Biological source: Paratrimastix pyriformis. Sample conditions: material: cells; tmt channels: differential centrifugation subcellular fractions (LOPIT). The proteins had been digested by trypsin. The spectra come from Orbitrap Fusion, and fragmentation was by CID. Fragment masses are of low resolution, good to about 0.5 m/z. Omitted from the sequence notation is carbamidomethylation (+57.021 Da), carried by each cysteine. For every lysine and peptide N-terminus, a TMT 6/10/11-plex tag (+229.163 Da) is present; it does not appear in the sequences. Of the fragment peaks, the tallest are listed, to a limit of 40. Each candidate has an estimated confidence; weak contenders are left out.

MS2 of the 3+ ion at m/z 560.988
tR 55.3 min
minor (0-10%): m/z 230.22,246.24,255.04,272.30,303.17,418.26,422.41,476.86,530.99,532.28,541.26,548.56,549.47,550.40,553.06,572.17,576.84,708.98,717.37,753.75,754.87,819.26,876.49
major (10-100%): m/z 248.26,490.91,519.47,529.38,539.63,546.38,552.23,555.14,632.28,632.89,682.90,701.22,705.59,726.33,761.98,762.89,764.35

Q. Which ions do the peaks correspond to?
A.
* 272.30 = y2+ +PR
* 632.28 = y9++
* 682.90 = y10++ +T
* 418.26 = b2+ +ST
* 572.17 = b4+ +PG
* 726.33 = b6+ +PG
* 705.59 = b9++ +YYK
* 255.04 = y2-NH3+

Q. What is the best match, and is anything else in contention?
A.
1. STPGPGYYKPR | 99%

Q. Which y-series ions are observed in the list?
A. y2, y9 and y10.

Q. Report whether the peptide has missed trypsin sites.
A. No missed cleavages.

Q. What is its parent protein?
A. Uncharacterized protein (PAPYR_5076, A0ABQ8UIG9), residues 185 to 195.

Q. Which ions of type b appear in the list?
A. b2, b4, b6 and b9.